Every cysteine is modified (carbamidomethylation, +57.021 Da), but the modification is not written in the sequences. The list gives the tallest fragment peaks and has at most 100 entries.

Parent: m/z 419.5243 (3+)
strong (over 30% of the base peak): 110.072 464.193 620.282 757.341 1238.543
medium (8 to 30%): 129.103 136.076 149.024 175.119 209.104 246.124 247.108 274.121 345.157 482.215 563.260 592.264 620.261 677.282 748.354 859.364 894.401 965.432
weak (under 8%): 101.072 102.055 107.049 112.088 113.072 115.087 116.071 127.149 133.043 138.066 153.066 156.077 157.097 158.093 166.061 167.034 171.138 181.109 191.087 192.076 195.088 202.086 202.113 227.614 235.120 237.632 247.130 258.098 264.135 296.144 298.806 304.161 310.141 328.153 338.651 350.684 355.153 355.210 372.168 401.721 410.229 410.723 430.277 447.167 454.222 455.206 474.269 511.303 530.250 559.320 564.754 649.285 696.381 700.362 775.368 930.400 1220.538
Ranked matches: {"QYAHHGVCER": "99%"}
Molecular formula: C52H77N19O16S
Mass error: -0.5 ppm
Cleavages seen: 9 of 9
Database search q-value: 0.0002
Protein's organism: Streptomyces rimosus
Residues the ladder does not order: none
Ions assigned:
101.07 → a1
102.06 → imm(E)
110.07 → imm(H)
112.09 → imm(R-NH3)
129.10 → internal-GV-CO
133.04 → imm(C(cam))
136.08 → imm(Y)
157.10 → internal-GV
158.09 → y1-NH3
175.12 → y1
181.11 → internal-AH-CO
195.09 → internal-HG
209.10 → internal-AH
264.14 → a2
274.12 → b2-H2O
298.81 → y7+++
304.16 → y2
310.14 → b5-H2O++
338.65 → b6-H2O++
345.16 → b3-H2O
372.17 → internal-YAH
447.17 → y3-NH3
464.19 → y3
482.22 → b4-H2O
563.26 → y4
564.75 → y9++
620.26 → b5-NH3
620.28 → y5
677.28 → b6-NH3
757.34 → y6
775.37 → b7-H2O
894.40 → y7
965.43 → y8

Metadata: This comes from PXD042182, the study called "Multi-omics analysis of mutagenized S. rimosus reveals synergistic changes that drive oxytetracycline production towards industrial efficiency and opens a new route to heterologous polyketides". Biological source: Streptomyces rimosus subsp. rimosus. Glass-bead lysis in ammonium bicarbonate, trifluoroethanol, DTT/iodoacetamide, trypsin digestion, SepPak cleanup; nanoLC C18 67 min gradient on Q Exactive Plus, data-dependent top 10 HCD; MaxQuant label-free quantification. Sample conditions: material: cells. Proteins were subjected to digestion with trypsin. The peak lists were processed by MaxQuant, which moves fragments of known charge to their 1+ m/z.